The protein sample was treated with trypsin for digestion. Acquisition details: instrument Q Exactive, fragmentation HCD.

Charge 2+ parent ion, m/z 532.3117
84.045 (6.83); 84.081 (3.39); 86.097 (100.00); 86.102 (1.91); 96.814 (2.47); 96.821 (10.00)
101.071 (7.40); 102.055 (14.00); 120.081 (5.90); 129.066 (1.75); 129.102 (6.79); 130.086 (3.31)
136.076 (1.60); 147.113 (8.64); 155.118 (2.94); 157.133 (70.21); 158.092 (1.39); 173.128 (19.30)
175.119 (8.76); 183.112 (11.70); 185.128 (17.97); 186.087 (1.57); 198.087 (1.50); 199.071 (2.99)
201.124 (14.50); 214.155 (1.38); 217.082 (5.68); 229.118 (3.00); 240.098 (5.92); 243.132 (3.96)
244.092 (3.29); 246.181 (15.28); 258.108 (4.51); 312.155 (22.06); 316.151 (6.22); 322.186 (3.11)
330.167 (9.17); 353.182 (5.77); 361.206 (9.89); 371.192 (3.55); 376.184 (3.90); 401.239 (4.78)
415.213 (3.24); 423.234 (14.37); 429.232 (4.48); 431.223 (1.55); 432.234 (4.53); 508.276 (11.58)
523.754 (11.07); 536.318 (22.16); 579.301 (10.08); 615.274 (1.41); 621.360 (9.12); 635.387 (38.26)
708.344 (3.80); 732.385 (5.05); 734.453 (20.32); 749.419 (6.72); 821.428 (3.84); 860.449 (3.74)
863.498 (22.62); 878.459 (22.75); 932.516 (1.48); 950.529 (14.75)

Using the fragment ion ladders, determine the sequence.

The precursor, m/z 532.3117 with charge state 2+, has neutral mass 1062.609 Da.

y ladder from the C-terminus, baseline water + proton = 19.018:
y1 175.119: +156.101 = R
y2 322.186: +147.067 = F
y3 423.234: +101.048 = T
y4 536.318: +113.084 = L/I
y5 635.387: +99.069 = V
y6 734.453: +99.066 = V
y7 863.498: +129.045 = E
y8 950.529: +87.031 = S
From the final y ion to the whole peptide (MH+): 113.09 = L/I

b ladder, starting at 1.007 for a proton, read from the N-terminus:
b2 201.124: +200.117 = possibly L/I + S, or T + V (order not shown)
b3 330.167: +129.043 = E
b4 429.232: +99.065 = V

Assigned peptide LSEVVLTFR, theoretical mass 1062.607 Da. The steps do not tell L from I, so the letters chosen there are not shown by the ladders.

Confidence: confident
Annotation: immonium E-H2O = 84.045 | immonium L/I = 86.097 | immonium E = 102.055 | immonium F = 120.081 | y1-NH3 = 158.092 | a2 = 173.128 | y1 = 175.119 | b2-H2O = 183.112 | SE-H2O internal = 199.071 | b2 = 201.124 | SE internal = 217.082 | EV internal = 229.118 | b3-H2O = 312.155 | SEV internal = 316.151 | y2 = 322.186 | b3 = 330.167 | a4 = 401.239 | y3 = 423.234 | b4 = 429.232 | y4 = 536.318 | y5 = 635.387 | y6 = 734.453 | y7 = 863.498 | y8-H2O = 932.516 | y8 = 950.529